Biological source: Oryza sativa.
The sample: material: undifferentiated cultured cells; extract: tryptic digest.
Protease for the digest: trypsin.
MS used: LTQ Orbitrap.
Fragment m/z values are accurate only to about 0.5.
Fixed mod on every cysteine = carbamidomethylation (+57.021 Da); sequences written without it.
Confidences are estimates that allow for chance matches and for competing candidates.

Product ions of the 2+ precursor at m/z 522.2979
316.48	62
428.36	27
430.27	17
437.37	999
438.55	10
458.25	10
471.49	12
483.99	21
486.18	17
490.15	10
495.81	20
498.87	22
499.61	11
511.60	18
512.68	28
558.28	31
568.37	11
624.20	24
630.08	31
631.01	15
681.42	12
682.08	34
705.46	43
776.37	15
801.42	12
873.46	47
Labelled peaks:
y8^2	437.37
y8	873.46
y6	705.46
y5	558.28
y8-18^2	428.36
Top hit: GLPAFKPGEK (firm)
PTMs: none
Elemental formula: C49H78N12O13
Calculated monoisotopic mass: 1042.5811 Da
Intensity explained: 74%
Measured neutral mass: 1042.581 Da